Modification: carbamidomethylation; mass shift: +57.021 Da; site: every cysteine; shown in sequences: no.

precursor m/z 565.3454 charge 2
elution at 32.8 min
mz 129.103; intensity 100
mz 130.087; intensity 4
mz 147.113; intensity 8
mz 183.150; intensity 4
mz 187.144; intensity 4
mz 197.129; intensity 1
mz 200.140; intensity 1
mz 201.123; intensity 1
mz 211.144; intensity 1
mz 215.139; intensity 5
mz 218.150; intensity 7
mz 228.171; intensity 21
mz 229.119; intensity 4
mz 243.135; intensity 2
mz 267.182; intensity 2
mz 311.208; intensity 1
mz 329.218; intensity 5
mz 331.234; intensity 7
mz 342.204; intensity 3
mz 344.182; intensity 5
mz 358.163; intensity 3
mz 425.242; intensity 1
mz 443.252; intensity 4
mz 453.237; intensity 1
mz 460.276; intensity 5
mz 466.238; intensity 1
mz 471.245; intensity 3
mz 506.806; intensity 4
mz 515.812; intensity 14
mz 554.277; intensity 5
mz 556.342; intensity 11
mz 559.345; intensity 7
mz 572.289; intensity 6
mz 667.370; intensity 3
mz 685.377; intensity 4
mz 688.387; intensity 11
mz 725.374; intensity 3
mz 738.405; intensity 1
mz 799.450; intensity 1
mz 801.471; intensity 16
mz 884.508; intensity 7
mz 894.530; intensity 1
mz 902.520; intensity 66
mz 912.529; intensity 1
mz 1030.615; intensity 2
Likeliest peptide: VKTLEVEIAK
Chance of being right: 0.99
PTMs: none
Elemental formula: C51H92N12O16
Calculated mass: 1128.6754 Da
Intensity explained: 91%
Bond coverage: 9 of 9
Protein: Plasmalemma vesicle-associated protein (PLVAP, Q9BX97)
Protein's organism: Homo sapiens
Ion assignments: y1 147.11; y2 218.15; y3 331.23; y4 460.28; y5 559.35; y6 688.39; y7 801.47; y8 902.52; y9 1030.62; y9++ 515.81; b2 228.17; b3 329.22; b7 799.45; y1-H2O 129.10; y1-NH3 130.09; y2-H2O 200.14; y2-NH3 201.12; y4-NH3 443.25; y8-H2O 884.51; y9-H2O++ 506.81; b2-NH3 211.14; b3-H2O 311.21; b8-H2O 894.53; parent-H2O++ 556.34; int. TL-CO 187.14; int. TL-H2O 197.13; int. TL 215.14; int. EV 229.12; int. LE 243.14; int. LEV 342.20; int. TLE 344.18; int. EVE 358.16; int. LEVE 471.25

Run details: The origin of the sample is Homo sapiens. Proteins were proteolysed with trypsin. Peptides were fragmented with HCD.